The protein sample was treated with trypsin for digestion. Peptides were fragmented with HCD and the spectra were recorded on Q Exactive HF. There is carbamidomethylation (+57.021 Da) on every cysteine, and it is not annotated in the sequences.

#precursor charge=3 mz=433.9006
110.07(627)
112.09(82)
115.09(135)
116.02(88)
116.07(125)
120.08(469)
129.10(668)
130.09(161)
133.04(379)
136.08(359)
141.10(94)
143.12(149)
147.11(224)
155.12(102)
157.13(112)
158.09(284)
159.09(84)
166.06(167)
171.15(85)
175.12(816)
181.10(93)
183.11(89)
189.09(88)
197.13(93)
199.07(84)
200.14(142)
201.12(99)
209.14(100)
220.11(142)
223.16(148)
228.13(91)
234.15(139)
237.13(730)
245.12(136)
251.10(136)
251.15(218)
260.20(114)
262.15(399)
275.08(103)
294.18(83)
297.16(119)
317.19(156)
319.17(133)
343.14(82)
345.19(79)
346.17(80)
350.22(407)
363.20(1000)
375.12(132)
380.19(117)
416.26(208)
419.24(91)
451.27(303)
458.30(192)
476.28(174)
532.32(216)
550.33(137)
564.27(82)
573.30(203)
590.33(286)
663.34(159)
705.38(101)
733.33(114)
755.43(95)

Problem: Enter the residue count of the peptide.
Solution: 11 residues.

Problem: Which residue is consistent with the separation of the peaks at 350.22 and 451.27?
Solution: The gap comes to 101.05. The residue that fits is threonine (T), residue mass 101.05.

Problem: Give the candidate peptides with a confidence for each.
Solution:
  VHITVCNITSR (prob. 0.99)

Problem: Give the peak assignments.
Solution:
110.07: imm H
112.09: imm R-NH3
133.04: imm C(cam)
158.09: y1-NH3
175.12: y1
183.11: int TV-H2O
189.09: int TS
200.14: int NI-CO
201.12: int TV
209.14: a2
223.16: int HI-CO
228.13: int NI
237.13: b2
245.12: y2-NH3
251.15: int HI
262.15: y2
275.08: int CN
345.19: y3-H2O
346.17: y3-NH3
350.22: b3
363.20: y3
451.27: b4
476.28: y4
532.32: b5-H2O
550.33: b5
573.30: y5-NH3
590.33: y5
733.33: y6-NH3

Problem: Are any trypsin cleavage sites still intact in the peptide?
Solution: Missed sites: 0.